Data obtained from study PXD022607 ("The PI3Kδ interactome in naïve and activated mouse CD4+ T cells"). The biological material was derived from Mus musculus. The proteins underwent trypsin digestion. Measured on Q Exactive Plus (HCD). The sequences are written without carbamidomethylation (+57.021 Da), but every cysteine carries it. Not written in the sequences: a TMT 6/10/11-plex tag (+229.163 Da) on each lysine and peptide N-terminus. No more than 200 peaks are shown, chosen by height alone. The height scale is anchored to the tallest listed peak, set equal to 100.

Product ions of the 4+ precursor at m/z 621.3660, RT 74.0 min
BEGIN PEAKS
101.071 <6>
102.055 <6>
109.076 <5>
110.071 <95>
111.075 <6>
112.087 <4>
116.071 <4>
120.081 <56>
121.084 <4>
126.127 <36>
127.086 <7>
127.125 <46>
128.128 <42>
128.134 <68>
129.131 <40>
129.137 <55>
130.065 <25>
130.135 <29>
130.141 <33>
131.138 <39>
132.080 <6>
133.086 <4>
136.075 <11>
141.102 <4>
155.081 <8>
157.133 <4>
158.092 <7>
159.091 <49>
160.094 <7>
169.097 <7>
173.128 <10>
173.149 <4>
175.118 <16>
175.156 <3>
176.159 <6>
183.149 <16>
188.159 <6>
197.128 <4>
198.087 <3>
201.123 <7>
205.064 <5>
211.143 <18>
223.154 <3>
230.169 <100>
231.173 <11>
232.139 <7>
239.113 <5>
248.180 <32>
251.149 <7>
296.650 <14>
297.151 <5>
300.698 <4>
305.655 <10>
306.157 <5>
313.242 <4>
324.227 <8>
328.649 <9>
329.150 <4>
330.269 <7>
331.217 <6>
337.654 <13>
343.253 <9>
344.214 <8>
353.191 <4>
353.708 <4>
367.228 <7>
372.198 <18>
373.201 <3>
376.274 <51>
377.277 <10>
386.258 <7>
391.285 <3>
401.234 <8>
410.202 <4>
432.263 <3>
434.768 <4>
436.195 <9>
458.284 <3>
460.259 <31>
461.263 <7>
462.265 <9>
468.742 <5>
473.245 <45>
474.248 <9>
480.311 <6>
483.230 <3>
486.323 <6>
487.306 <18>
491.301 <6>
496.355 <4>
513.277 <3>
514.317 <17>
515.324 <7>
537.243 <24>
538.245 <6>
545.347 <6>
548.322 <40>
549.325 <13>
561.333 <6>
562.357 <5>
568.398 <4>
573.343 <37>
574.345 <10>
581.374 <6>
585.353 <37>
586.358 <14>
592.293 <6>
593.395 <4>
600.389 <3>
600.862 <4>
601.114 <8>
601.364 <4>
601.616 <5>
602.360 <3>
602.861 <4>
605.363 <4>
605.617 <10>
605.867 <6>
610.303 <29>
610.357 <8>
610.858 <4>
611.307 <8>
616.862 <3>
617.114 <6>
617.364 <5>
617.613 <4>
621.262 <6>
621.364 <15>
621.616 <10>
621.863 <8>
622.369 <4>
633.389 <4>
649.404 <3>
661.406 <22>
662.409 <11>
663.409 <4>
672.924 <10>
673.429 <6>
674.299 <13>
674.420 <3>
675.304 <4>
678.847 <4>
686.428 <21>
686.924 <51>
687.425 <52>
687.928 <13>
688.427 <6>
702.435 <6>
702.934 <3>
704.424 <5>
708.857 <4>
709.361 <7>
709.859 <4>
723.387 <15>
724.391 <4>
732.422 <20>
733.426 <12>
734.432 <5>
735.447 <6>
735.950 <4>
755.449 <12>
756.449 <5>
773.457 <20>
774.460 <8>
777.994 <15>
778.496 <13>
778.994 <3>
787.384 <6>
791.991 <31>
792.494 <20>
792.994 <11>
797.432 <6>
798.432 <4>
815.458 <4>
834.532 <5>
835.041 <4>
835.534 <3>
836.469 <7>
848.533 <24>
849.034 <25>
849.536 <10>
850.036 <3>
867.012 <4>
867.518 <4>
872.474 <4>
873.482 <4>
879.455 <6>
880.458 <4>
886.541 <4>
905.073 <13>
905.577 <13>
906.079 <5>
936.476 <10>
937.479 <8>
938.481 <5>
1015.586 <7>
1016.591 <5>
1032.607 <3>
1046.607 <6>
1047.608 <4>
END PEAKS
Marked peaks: 102.055 is immonium E, 110.071 is immonium H, 111.075 is immonium H isotope, 112.087 is immonium R-NH3, 126.127 is reporter, 127.125 is reporter, 128.128 is reporter, 128.134 is reporter, 129.131 is reporter, 129.137 is reporter, 130.135 is reporter, 130.141 is reporter, 131.138 is reporter, 158.092 is y1-NH3, 175.118 is y1, 230.169 is intact tag, 231.173 is intact tag isotope, 232.139 is y2, 305.655 is y6-CH4SO++, 306.157 is y6-CH4SO++ isotope, 324.227 is int. PLL, 328.649 is y6-H2O++, 329.150 is y6-H2O++ isotope, 331.217 is b1, 337.654 is y6++, 372.198 is y4-CH4SO, 373.201 is y4-CH4SO isotope, 432.263 is a2, 436.195 is y4, 460.259 is b2, 461.263 is b2 isotope, 473.245 is y5-CH4SO, 474.248 is y5-CH4SO isotope, 537.243 is y5, 538.245 is y5 isotope, 545.347 is a3, 568.398 is int. KPL, 573.343 is b3, 574.345 is b3 isotope, 600.389 is int. LEK, 605.363 is prec-CH4SO++++, 605.617 is prec-CH4SO++++ isotope, 605.867 is prec-CH4SO++++ 2nd isotope, 610.303 is y6-CH4SO, 611.307 is y6-CH4SO isotope, 616.862 is prec-H2O++++, 617.114 is prec-NH3++++, 617.364 is prec-NH3++++ isotope, 617.613 is prec-NH3++++ 2nd isotope, 621.364 is prec++++, 621.616 is prec++++ isotope, 621.863 is prec++++ 2nd isotope, 649.404 is b13+++, 674.299 is y6, 675.304 is y6 isotope, 686.428 is b4, 686.924 is b8++, 687.425 is int. SLEK, 688.427 is int. SLEK isotope, 723.387 is y7-CH4SO, 724.391 is y7-CH4SO isotope, 735.447 is b9++, 735.950 is b9++ isotope, 755.449 is b5-H2O, 756.449 is b5-H2O isotope, 773.457 is b5, 774.460 is b5 isotope, 787.384 is y7, 791.991 is b10++, 792.494 is b10++ isotope, 792.994 is b10++ 2nd isotope, 836.469 is y8-CH4SO, 848.533 is b11++, 849.034 is b11++ isotope, 849.536 is b11++ 2nd isotope, 850.036 is b11++ 3rd isotope, 886.541 is b6, 905.073 is b12++, 905.577 is b12++ isotope, 906.079 is b12++ 2nd isotope, 1015.586 is b7, 1016.591 is b7 isotope, 1046.607 is y10-CH4SO, 1047.608 is y10-CH4SO isotope
Candidate: TEILSLEKPLLLHTGM[Oxidation]GR
Match probability: 99%
Mods: oxidation on M16
Theoretical neutral mass: 2481.4395 Da
Precursor error: -1.8 ppm
Intensity explained: 59%
Backbone bonds with an ion: 16 of 17
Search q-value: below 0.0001
Neutral mass: 2481.435 Da
Stretches of unproven order: G15-M16